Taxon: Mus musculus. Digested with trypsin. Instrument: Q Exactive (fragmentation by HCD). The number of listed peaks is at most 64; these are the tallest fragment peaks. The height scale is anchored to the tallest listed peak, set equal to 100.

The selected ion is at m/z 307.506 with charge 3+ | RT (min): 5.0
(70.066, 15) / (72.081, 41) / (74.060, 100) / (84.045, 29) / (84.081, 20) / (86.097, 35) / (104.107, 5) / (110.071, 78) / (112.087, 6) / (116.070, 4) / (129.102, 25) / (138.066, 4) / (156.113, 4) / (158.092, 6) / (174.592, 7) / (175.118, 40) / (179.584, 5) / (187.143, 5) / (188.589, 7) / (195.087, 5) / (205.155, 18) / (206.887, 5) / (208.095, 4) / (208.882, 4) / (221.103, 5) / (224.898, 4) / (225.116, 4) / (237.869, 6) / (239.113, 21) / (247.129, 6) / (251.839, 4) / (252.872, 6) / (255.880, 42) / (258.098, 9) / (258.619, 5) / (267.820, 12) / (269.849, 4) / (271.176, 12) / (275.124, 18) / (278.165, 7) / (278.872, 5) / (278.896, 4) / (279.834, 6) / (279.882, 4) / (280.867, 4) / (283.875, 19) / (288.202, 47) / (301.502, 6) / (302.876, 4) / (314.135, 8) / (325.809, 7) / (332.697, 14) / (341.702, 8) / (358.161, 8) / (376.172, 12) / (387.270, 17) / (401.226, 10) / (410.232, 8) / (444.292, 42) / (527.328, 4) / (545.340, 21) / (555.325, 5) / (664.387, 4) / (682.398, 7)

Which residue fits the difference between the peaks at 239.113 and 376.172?
The gap equals 137.059 and corresponds to histidine (H), which has a residue mass of 137.059.

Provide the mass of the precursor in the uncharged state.
919.496 Da, where the mass equals 3 times (m/z − 1.00728).

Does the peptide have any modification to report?
No modifications to list.

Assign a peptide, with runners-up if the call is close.
THHTGVIR (very high)

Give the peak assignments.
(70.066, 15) unknown / (72.081, 41) imm(V) / (74.060, 100) a1 / (84.045, 29) unknown / (84.081, 20) unknown / (86.097, 35) imm(L/I) / (104.107, 5) unknown / (110.071, 78) imm(H) / (112.087, 6) imm(R-NH3) / (116.070, 4) unknown / (129.102, 25) unknown / (138.066, 4) unknown / (156.113, 4) unknown / (158.092, 6) y1-NH3 / (174.592, 7) unknown / (175.118, 40) y1 / (179.584, 5) b3-H2O 2+ / (187.143, 5) unknown / (188.589, 7) b3 2+ / (195.087, 5) unknown / (205.155, 18) unknown / (206.887, 5) unknown / (208.095, 4) unknown / (208.882, 4) unknown / (221.103, 5) b2-H2O / (224.898, 4) unknown / (225.116, 4) unknown / (237.869, 6) unknown / (239.113, 21) b2 / (247.129, 6) internal HH-CO / (251.839, 4) unknown / (252.872, 6) unknown / (255.880, 42) unknown / (258.098, 9) unknown / (258.619, 5) b5-H2O 2+ / (267.820, 12) unknown / (269.849, 4) unknown / (271.176, 12) y2-NH3 / (275.124, 18) internal HH / (278.165, 7) unknown / (278.872, 5) unknown / (278.896, 4) unknown / (279.834, 6) unknown / (279.882, 4) unknown / (280.867, 4) unknown / (283.875, 19) unknown / (288.202, 47) y2 / (301.502, 6) parent-H2O 3+ / (302.876, 4) unknown / (314.135, 8) unknown / (325.809, 7) unknown / (332.697, 14) y6-H2O 2+ / (341.702, 8) y6 2+ / (358.161, 8) b3-H2O / (376.172, 12) b3 / (387.270, 17) y3 / (401.226, 10) y7-H2O 2+ / (410.232, 8) y7 2+ / (444.292, 42) y4 / (527.328, 4) y5-H2O / (545.340, 21) y5 / (555.325, 5) unknown / (664.387, 4) y6-H2O / (682.398, 7) y6

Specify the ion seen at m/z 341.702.
The m/z 341.702 peak is y6 2+, meaning the last 6 residues (HTGVIR), charge 2+.